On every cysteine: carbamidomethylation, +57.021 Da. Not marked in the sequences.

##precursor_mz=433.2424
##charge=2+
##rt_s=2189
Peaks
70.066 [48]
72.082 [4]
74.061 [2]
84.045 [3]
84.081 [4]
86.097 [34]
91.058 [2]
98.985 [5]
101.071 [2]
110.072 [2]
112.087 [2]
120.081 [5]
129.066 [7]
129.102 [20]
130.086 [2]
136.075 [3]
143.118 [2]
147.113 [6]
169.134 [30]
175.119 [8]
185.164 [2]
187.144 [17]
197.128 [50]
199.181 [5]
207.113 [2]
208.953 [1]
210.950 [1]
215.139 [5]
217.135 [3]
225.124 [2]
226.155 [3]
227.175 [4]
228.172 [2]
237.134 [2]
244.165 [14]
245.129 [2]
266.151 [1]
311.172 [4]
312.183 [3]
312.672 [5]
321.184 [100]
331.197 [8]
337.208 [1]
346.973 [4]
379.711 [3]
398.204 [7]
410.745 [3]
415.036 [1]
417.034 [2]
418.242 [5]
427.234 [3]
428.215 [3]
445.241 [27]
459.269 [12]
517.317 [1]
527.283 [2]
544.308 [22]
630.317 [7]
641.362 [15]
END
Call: [Gln->pyro-Glu]-QIPVNSPK, probability 99%
Mods: cyclisation to pyroglutamate on the N-terminus
Calculated monoisotopic mass: 864.4705 Da
Error: -0.3 ppm
Organism: Frankia alni
Explained peaks:
70.066	immonium P
72.082	immonium V
84.045	a1
84.081	immonium K-NH3
86.097	immonium L/I
101.071	immonium Q
129.102	y1-H2O
130.086	y1-NH3
147.113	y1
197.128	a2
207.113	b2-H2O
225.124	b2
226.155	y2-H2O
244.165	y2
311.172	int PVN
312.672	y6-NH3²⁺
321.184	y6²⁺
331.197	y3
398.204	int PVNS
427.234	y4-H2O
428.215	y4-NH3
445.241	y4
527.283	y5-NH3
544.308	y5
641.362	y6

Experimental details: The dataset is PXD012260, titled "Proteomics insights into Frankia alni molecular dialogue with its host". Source species: Frankia alni ACN14a. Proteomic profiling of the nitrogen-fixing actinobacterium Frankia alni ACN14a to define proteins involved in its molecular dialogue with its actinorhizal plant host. Recorded for this sample: strain: ACN14a. Proteolysis was carried out with trypsin. Run on Q Exactive.